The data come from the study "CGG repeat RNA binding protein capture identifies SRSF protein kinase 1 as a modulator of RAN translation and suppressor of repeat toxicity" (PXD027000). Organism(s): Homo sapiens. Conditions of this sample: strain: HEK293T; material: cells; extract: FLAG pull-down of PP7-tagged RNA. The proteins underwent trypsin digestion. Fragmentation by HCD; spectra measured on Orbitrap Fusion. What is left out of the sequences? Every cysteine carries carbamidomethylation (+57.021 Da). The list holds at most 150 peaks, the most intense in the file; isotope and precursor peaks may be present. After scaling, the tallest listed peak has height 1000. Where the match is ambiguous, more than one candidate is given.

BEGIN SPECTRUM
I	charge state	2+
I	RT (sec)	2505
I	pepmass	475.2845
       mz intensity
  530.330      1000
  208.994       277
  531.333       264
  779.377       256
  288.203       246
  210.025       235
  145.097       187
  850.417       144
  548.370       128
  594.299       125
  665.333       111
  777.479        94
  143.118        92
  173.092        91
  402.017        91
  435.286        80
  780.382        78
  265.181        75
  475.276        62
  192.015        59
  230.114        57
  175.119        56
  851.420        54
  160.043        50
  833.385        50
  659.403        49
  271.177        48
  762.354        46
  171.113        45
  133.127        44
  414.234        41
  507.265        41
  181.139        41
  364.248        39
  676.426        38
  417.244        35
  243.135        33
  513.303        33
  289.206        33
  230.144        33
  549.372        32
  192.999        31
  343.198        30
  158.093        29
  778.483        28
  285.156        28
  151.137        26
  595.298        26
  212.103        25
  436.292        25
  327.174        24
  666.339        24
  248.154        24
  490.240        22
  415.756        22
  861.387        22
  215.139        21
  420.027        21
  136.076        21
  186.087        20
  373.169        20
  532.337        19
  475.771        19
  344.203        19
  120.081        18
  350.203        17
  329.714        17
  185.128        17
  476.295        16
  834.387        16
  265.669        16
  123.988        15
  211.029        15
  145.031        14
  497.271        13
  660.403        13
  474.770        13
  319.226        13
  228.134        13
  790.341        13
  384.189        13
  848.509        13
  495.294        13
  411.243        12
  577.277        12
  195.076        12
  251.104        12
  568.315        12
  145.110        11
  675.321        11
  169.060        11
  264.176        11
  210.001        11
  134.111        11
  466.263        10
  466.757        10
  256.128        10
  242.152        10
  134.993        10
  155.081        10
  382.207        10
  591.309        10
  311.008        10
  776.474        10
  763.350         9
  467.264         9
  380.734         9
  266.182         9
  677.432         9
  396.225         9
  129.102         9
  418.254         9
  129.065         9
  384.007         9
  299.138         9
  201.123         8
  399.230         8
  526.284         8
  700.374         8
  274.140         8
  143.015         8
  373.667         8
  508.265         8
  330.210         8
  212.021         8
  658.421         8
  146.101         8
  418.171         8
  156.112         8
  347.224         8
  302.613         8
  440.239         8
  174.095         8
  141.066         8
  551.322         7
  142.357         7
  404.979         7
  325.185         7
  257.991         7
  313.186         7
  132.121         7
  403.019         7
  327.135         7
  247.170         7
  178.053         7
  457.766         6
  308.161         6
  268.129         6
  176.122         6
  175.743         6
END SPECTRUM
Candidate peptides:
#1 TATQLAVNK[Label:2H(4)] 0.99
Mods: a SILAC label on K9 | Monoisotopic mass: 948.5542 Da | Precursor mass error: +0.3 ppm | Share of listed intensity explained: 19% | Cleavages seen: 8 of 8 | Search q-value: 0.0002 | Protein match: T-complex protein 1 subunit eta (CCT7, Q99832)
Explained peaks: 133.13 y1-18; 134.11 y1-17; 145.10 a2; 146.10 a2 isotope; 151.14 y1; 155.08 b2-18; 173.09 b2; 174.10 b2 isotope; 247.17 y2-18; 248.15 y2-17; 256.13 b3-18; 265.18 y2; 266.18 y2 isotope; 274.14 b3; 330.21 y6-17^2; 347.22 y3-17; 364.25 y3; 380.73 y7-17^2; 384.19 b4-18; 415.76 y8-18^2; 418.25 y4-17; 435.29 y4; 436.29 y4 isotope; 497.27 b5-18; 548.37 y5; 549.37 y5 isotope; 568.32 b6-18; 659.40 y6-17; 660.40 y6-17 isotope; 676.43 y6; 677.43 y6 isotope; 777.48 y7; 778.48 y7 isotope; 848.51 y8